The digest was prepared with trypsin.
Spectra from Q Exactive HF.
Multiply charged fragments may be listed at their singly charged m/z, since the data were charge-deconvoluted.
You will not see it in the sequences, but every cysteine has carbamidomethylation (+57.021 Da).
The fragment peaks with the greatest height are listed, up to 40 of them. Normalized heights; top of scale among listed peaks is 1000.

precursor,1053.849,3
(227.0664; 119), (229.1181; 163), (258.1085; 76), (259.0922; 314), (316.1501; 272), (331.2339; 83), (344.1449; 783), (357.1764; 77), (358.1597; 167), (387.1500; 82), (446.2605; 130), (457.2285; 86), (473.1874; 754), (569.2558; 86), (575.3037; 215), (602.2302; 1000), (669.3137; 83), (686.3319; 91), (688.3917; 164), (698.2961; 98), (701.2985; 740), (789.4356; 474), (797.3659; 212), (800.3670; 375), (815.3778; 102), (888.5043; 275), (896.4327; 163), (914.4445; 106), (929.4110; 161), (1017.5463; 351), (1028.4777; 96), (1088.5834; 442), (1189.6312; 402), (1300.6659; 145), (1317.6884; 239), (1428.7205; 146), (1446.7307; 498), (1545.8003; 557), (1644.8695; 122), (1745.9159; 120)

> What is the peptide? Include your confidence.
* (ac)-SDVEEVVEVQEETVVEQTAEVTIEDALK (0.99)

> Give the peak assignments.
[(227.0664, "b2-18"), (229.1181, "VE internal"), (258.1085, "QE internal"), (259.0922, "EE internal"), (316.1501, "a3"), (331.2339, "y3"), (344.1449, "b3"), (357.1764, "EVQ internal"), (358.1597, "VEE internal"), (387.1500, "QEE internal"), (446.2605, "y4"), (457.2285, "VEEV internal"), (473.1874, "b4"), (575.3037, "y5"), (602.2302, "b5"), (688.3917, "y6"), (701.2985, "b6"), (789.4356, "y7"), (800.3670, "b7"), (888.5043, "y8"), (929.4110, "b8"), (1017.5463, "y9"), (1028.4777, "b9"), (1088.5834, "y10"), (1189.6312, "y11"), (1300.6659, "y12-17"), (1317.6884, "y12"), (1428.7205, "y13-18"), (1446.7307, "y13"), (1545.8003, "y14"), (1644.8695, "y15"), (1745.9159, "y16")]

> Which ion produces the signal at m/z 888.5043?
The signal at m/z 888.5043 corresponds to y8, namely the last 8 residues (VTIEDALK), charge 1+.